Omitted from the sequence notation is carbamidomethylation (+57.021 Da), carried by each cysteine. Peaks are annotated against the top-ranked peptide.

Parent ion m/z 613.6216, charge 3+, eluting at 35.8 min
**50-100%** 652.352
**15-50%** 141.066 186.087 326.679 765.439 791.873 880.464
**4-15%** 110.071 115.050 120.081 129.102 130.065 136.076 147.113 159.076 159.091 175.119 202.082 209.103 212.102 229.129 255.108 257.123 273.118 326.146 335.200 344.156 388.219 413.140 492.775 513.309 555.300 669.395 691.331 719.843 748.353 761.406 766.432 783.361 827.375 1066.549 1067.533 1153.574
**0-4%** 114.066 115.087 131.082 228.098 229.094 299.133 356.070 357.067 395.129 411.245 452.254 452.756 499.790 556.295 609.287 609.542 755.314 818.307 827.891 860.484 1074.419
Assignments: immonium H 110.071, b2 115.050, AS-CO internal 131.082, AS-H2O internal 141.066, AS internal 159.076, immonium W 159.091, y1 175.119, b3 186.087, NS internal 202.082, GGN internal 229.094, a4 229.129, b4 257.123, ASGG internal 273.118, b5-H2O 326.146, y6 2+ 326.679, b5 344.156, y3 411.245, y5 555.300, y6 652.352, y13 2+ 691.331, y14 2+ 719.843, y15 2+ 748.353, b11-H2O 755.314, y7 765.439, y16-NH3 2+ 783.361, y16 2+ 791.873, y8 880.464, y9 1066.549, b13 1074.419, y10 1153.574
Plausible peptides:
1. GGAASGGGGNSWDLPGSHVR [very high, 99%]
PTMs: none; Molecular formula: C76H115N27O27; Monoisotopic mass: 1837.8456 Da; Error: -1.4 ppm; Explained intensity: 72%; Cleavages seen: 14 of 19; Precursor neutral mass: 1837.843 Da

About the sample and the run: The sample comes from Homo sapiens. This is a methods study that refines preparation of the anti-K-GG (di-glycine remnant) antibody for routine enrichment and quantification of ubiquitination sites. Triple-SILAC Jurkat cells were left untreated or treated with the proteasome inhibitor MG132 or the deubiquitinase inhibitor PR-619, K-GG enriched and fractionated by basic reversed-phase chromatography. Separate runs titrate the protein input amount and the amount of crosslinked antibody. Sample details: extract: K-GG peptide immunoprecipitation; dose: 5 mg protein input. These are HCD spectra.